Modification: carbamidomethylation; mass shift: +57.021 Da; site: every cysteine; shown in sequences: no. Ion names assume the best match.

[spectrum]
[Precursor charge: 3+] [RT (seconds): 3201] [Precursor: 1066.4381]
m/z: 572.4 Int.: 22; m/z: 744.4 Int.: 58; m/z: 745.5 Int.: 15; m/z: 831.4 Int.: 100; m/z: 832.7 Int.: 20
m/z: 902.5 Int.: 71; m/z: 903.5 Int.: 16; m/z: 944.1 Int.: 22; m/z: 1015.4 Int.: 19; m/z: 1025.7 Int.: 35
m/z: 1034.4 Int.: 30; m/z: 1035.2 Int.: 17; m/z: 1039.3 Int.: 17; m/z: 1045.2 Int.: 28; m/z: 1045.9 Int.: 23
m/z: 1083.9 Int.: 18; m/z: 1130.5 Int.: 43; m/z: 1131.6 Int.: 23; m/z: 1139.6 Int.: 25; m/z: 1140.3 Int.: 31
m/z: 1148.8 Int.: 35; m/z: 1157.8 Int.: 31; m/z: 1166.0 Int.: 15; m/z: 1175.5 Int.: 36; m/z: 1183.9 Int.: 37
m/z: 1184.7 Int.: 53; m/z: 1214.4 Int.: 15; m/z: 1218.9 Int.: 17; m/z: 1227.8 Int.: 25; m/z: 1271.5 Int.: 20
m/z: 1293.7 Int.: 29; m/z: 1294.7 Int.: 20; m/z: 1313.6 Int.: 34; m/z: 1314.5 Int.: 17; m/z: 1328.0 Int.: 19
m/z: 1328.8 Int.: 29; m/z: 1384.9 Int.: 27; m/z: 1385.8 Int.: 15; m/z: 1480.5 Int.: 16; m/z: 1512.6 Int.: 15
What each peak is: 572.4 y4 | 744.4 y6 | 745.5 y6 isotope | 831.4 y7 | 902.5 y8 | 903.5 y8 isotope | 944.1 b15-18^2+ | 1015.4 y9 | 1034.4 b16^2+ | 1130.5 y10 | 1131.6 y10 isotope | 1139.6 b18-18^2+ | 1148.8 b18^2+ | 1157.8 y18^2+ | 1183.9 b19^2+ | 1214.4 y19^2+ | 1227.8 b20^2+ | 1271.5 y20^2+ | 1293.7 y11 | 1294.7 y11 isotope | 1313.6 b22^2+ | 1328.0 y21^2+ | 1384.9 y22^2+ | 1512.6 b25^2+
Interpretation: EGDQLNNLHDM(+15.99)QCM(+15.99)WYDLASGDSYFR
Est. probability: 95%
Mods: oxidation on M11 and oxidation on M14; Molecular formula: C135H193N37O48S3; Calculated monoisotopic mass: 3196.2961 Da; Precursor mass error: -1.1 ppm; Explained intensity: 66%; Order not fixed by the main ion series: E1-Q4, H9-W15, G21-D22, S23-F25

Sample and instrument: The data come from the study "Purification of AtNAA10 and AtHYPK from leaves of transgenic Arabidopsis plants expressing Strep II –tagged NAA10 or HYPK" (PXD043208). The sample derives from Arabidopsis thaliana. Conditions of this sample: material: leaf; time: 6 weeks after germination; medium: soil, short-day; extract: Strep-Tactin XT affinity pull-down eluate. Proteolytic enzyme: trypsin. Recorded with CID fragmentation (instrument: Q Exactive HF). Low-resolution MS/MS; allow 0.5 m/z on fragment masses.